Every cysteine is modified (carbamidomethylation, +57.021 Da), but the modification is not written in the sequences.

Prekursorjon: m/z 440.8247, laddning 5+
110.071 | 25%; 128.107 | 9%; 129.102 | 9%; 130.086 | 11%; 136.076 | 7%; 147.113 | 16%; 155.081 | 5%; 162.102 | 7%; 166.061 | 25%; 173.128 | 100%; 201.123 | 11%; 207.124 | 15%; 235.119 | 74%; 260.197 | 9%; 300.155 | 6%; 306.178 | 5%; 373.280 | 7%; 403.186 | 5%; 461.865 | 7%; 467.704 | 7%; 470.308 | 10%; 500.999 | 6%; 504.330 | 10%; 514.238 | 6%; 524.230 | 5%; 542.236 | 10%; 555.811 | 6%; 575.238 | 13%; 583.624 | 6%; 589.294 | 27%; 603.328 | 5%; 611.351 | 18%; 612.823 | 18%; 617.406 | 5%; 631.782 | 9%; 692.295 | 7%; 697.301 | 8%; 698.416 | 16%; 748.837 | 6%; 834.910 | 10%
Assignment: SIPHPGYSHPGHSNDLMLIK 80% or SIPHPGYSHPGHSNN[Deamidated]LMLIK 5% or something else 15%
Interpreted peaks (best match): 110.071 imm. H | 129.102 y1-H2O | 130.086 y1-NH3 | 136.076 imm. Y | 147.113 y1 | 155.081 int PG | 173.128 a2 | 201.123 b2 | 207.124 int PH-CO | 235.119 int PH | 260.197 y2 | 373.280 y3 | 542.236 int PGYSH | 589.294 y16 3+ | 612.823 y11 2+ | 617.406 y5 | 834.910 y15 2+

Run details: The sample analysed here came from Homo sapiens. The peptide ions were fragmented by HCD.